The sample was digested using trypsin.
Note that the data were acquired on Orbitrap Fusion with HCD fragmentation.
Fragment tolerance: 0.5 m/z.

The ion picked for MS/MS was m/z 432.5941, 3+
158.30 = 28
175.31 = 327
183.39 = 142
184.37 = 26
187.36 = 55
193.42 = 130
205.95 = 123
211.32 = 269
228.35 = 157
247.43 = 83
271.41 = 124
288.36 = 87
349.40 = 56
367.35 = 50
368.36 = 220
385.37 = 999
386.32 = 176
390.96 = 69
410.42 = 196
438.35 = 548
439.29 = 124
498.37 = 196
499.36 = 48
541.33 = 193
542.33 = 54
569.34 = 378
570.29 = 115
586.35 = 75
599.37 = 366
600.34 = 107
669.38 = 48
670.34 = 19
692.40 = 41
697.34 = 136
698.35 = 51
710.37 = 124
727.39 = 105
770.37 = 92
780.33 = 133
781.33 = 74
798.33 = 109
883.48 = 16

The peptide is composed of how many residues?
Number of residues: 12.

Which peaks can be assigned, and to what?
175.31	y(1) +R
385.37	y(3) +IP
193.42	y(3)²⁺
697.34	y(6) +VNV
349.40	y(6)²⁺
883.48	y(8) +EG
599.37	b(6)
367.35	y(3)-H2O
368.36	y(3)-NH3
386.32	y(3) isotope
600.34	b(6) isotope

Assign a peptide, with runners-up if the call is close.
LLVSEGVNVIPR (0.95)